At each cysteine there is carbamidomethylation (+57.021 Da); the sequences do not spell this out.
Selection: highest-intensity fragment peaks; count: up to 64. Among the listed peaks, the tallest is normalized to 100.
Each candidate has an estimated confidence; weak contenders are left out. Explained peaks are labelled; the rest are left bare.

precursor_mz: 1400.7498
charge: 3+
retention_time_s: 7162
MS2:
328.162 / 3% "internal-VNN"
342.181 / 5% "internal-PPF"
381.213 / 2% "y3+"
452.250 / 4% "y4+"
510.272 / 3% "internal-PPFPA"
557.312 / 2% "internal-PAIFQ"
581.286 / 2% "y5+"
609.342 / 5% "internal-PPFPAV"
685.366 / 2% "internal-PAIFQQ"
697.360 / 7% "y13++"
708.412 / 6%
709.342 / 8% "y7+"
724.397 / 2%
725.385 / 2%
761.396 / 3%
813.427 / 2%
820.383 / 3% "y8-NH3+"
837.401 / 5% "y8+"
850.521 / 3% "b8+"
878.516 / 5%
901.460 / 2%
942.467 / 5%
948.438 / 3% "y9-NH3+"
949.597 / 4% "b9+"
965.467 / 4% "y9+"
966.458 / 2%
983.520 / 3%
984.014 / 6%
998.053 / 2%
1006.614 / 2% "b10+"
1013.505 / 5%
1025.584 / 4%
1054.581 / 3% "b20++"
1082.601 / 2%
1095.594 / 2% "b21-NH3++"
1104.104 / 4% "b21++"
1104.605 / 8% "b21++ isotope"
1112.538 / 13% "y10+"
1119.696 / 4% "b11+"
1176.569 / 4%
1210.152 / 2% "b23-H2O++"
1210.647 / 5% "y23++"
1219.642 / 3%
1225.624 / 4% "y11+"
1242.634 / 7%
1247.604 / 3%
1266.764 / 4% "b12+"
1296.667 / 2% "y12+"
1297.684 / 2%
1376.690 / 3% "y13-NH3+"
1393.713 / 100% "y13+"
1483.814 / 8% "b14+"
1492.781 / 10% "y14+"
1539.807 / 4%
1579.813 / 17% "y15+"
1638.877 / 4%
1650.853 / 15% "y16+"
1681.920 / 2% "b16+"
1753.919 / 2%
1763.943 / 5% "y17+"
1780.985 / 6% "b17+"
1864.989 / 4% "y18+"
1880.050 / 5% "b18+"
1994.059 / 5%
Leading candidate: LKPPFPAVVGLFGCPTVVNNVETLASVPAIFQQGAEAYAK
P(correct): 0.99
Modifications: only the fixed ones
Molecular formula: C195H303N47O54S
Calculated monoisotopic mass: 4199.2129 Da
Error: +3.5 ppm
Backbone bonds with an ion: 26 of 39
Protein match: NADH-quinone oxidoreductase subunit F (MXAN_1085, Q1DDC8)
Position in protein: 195-234
Protein's organism: Myxococcus xanthus

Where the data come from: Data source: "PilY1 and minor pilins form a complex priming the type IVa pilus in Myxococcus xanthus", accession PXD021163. The biological source of the sample is Myxococcus xanthus DK 1622. Sample conditions: strain: DK1622 derivative. The peptides result from digestion with trypsin. The instrument in this experiment was Q Exactive.